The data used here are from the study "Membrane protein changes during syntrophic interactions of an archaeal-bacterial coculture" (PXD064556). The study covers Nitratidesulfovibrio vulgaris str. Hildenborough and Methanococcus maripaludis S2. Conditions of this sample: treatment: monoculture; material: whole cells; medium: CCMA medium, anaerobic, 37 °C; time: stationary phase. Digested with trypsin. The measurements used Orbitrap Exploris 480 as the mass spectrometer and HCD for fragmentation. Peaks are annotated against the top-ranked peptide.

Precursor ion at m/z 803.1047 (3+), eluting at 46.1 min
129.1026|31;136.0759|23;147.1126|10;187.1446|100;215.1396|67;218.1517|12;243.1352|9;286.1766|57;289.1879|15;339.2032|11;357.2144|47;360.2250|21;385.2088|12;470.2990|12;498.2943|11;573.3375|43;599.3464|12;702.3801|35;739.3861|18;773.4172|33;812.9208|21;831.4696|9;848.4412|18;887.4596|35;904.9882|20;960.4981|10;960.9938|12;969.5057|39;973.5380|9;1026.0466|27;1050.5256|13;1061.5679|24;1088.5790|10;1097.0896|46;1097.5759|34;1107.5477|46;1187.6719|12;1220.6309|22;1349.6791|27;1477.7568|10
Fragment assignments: {"187.1446": "a2", "215.1396": "b2", "286.1766": "b3", "357.2144": "b4", "1097.0896": "y22++", "1107.5477": "y12", "573.3375": "y7", "969.5057": "y19++", "887.4596": "y10", "702.3801": "y8", "773.4172": "y9", "129.1026": "y1-H2O", "1026.0466": "y20++", "1349.6791": "y14", "1061.5679": "y21++", "136.0759": "immonium Y", "1220.6309": "y13", "812.9208": "y16++", "360.2250": "y4", "904.9882": "y18++", "739.3861": "y15++", "848.4412": "y17++", "289.1879": "y3", "1050.5256": "y11", "960.9938": "y19-NH3++", "1187.6719": "b11", "470.2990": "b5", "385.2088": "int AAIE", "599.3464": "b6", "218.1517": "y2", "339.2032": "b4-H2O", "1477.7568": "y15", "1088.5790": "y22-NH3++", "147.1126": "y1", "960.4981": "y19-H2O++", "243.1352": "int IE"}
Proposed sequence: TLAAIELAFKELGYNAEGGVAAAK, high, 99%
Calculated mass: 2406.2795 Da | Mass error: +5.3 ppm | Matched intensity: 94% | Bonds covered: 20 of 23 | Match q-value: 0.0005 | Order taken from the database: T1-L2, G18-V20